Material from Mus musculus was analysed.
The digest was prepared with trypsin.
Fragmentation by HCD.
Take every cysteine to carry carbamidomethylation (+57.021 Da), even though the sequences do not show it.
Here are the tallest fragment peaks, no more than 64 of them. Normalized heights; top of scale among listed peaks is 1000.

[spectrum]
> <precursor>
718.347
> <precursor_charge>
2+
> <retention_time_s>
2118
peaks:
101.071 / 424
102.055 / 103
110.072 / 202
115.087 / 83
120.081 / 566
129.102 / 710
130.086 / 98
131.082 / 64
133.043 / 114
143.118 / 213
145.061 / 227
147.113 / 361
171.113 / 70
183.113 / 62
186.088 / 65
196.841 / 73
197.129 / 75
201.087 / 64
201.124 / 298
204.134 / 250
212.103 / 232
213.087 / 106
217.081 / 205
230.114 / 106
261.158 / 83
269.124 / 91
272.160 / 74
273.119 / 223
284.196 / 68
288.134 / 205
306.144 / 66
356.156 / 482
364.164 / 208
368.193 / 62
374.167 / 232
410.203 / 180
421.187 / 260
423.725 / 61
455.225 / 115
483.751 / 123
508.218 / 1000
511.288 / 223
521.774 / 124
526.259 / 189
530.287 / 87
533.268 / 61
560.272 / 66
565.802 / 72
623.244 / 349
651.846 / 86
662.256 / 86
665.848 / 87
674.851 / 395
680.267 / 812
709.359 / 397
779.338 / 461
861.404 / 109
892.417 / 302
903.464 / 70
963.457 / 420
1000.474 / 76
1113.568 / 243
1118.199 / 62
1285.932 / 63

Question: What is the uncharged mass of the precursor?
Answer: M = (m/z − 1.00728) × 2 = 1434.679 Da.

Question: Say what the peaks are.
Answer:
147.113 y1
204.134 y2
364.164 y3
421.187 y4
508.218 y5
623.244 y6
680.267 y7
779.338 y8
892.417 y9
963.457 y10
145.061 b2
273.119 b3
374.167 b4
129.102 y1-H2O
130.086 y1-NH3
662.256 y7-H2O
356.156 b4-H2O
455.225 b5-H2O
526.259 b6-H2O
143.118 internal VA-CO
171.113 internal VA
183.113 internal TV-H2O
186.088 internal GQ
201.124 internal TV
212.103 internal QT-H2O
230.114 internal QT
272.160 internal TVA
284.196 internal VAL
101.071 imm Q
133.043 imm C(cam)

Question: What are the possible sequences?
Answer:
* SGQTVALVGN[Deamidated]SGCGK [0.99]

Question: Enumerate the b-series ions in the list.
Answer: b2, b3 and b4.

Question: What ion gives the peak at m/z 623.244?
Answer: The signal at m/z 623.244 is annotated y6: the last 6 residues (NSGCGK), charge 1+.

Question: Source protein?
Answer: Phosphatidylcholine translocator ABCB4 (Abcb4, P21440), residues 418 to 432; it is shared, with other genes numbering 2.

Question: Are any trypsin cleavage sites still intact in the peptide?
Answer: Zero missed sites.